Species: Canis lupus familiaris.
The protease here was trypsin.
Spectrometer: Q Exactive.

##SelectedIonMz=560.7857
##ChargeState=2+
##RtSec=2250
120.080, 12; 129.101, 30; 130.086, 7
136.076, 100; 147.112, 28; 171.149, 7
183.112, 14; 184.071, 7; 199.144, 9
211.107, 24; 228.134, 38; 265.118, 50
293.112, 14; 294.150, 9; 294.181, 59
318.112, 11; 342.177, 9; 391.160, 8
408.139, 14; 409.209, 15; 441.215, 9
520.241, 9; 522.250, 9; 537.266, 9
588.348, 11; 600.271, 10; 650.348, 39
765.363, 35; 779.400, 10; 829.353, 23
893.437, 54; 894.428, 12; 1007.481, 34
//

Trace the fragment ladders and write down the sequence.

Charge 2+ and m/z 560.7857 put the neutral mass of the precursor at 1119.557 Da.

With water plus a proton (19.018) as the starting point, the y ladder from the C-terminus reads:
y1 147.112: +128.094 = K
y2 294.181: +147.069 = F
y3 409.209: +115.028 = D
y4 537.266: +128.057 = Q
y5 650.348: +113.082 = L/I
y6 779.400: +129.052 = E
y7 893.437: +114.037 = N
y8 1007.481: +114.044 = N
MH+ minus the last y ion: 113.08 = L/I

Series: b; read from: N-terminus; start: a proton (1.007):
b2 228.134: +227.127 = a gap, perhaps A + R, or L/I + N, or Q + V
b3 342.177: +114.043 = N

Sequence matched: INNELQDFK (theoretical mass 1119.556 Da). Caveat: nothing in these steps tells L from I.

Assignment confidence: firm, 99%
Annotated peaks:
120.080 → imm(F)
129.101 → y1-H2O
130.086 → y1-NH3
147.112 → y1
211.107 → b2-NH3
228.134 → b2
294.181 → y2
342.177 → b3
391.160 → internal QDF
409.209 → y3
520.241 → y4-NH3
537.266 → y4
650.348 → y5
779.400 → y6
893.437 → y7
1007.481 → y8